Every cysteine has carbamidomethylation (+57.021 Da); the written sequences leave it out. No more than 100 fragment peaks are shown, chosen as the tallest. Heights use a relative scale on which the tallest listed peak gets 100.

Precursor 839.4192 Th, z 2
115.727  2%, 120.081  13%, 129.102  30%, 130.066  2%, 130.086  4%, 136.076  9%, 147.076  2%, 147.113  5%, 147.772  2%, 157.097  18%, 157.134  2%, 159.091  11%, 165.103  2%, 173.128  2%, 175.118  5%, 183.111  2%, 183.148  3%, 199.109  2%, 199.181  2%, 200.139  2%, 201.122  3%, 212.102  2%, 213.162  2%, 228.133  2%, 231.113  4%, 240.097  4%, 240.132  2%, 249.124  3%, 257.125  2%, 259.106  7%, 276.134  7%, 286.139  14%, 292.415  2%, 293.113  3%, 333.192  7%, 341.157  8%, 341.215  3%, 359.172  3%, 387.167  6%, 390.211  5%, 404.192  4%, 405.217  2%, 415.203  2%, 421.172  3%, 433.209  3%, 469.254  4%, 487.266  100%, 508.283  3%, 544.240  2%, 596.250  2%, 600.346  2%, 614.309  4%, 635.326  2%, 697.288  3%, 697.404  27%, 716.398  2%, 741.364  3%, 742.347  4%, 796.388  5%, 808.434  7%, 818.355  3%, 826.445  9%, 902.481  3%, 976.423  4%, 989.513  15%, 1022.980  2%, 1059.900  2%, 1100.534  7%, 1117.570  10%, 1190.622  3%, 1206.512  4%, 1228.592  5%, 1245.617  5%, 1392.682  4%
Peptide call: GVEFQQYEPIPGWK (99%)
PTMs: none | Monoisotopic mass: 1676.8199 Da | Mass error: +2.4 ppm | Cleavages seen: 12 of 13 | Protein match: YncI copper-binding domain-containing protein (BATR1942_20680, A0ABM5M4G1) | Position in protein: 65-78 | Order taken from the database: G1-V2
Explained peaks: 120.081 immonium F | 129.102 a2 | 130.086 y1-NH3 | 136.076 immonium Y | 147.113 y1 | 157.097 b2 | 159.091 immonium W | 257.125 internal QQ | 276.134 internal FQ | 286.139 b3 | 293.113 internal YE | 333.192 y2 | 390.211 y3 | 404.192 internal FQQ | 405.217 y7-NH3 2+ | 415.203 b4-H2O | 421.172 internal QYE | 433.209 b4 | 469.254 y4-H2O | 487.266 y4 | 544.240 b5-NH3 | 600.346 y5 | 614.309 y10-H2O 2+ | 697.404 y6 | 808.434 y7-H2O | 826.445 y7 | 989.513 y8 | 1100.534 y9-NH3 | 1117.570 y9 | 1228.592 y10-NH3 | 1245.617 y10 | 1392.682 y11

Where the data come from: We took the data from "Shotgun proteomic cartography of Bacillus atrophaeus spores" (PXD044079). The biological source of the sample is Bacillus atrophaeus ATCC 9372. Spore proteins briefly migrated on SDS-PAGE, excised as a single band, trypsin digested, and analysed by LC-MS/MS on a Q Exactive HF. Sample conditions: strain: ATCC 9372; material: spores; extract: SDS-PAGE single band, trypsin digest. The digesting enzyme was trypsin. The instrument in this experiment was Q Exactive HF.